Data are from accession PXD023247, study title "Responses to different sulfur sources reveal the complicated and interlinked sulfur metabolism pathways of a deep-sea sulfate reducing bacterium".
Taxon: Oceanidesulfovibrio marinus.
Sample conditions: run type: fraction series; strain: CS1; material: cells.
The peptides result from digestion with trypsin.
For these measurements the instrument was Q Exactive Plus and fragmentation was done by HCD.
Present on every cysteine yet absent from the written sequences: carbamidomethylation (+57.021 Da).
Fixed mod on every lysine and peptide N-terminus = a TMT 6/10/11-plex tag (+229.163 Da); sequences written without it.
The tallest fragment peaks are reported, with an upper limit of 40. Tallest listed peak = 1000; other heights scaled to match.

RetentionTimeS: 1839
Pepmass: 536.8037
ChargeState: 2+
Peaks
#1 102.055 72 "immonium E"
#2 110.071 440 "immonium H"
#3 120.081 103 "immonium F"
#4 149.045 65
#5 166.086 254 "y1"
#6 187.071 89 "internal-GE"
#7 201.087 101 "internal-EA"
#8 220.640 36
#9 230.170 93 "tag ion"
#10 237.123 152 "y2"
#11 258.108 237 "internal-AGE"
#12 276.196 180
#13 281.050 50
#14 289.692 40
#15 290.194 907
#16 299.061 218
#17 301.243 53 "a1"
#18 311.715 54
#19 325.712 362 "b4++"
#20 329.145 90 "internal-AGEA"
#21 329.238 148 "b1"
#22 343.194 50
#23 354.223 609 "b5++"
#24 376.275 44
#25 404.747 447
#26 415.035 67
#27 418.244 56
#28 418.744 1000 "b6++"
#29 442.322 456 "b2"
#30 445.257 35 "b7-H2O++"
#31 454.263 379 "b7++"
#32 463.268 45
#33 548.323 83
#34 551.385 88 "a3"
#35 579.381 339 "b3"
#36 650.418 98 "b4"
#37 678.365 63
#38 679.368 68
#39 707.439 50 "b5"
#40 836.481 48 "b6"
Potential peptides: {"VLHAGEAF": 0.99}
PTMs: only the fixed ones
Monoisotopic mass: 1071.5916 Da
Mass error: +1.2 ppm
Cleavages seen: 7 of 7
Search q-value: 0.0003
Source protein: Acetate kinase (ackA, A0A6P1ZHA9)
Taxon: Oceanidesulfovibrio marinus
Neutral mass: 1071.593 Da
Peptide ends: one end was not made by the enzyme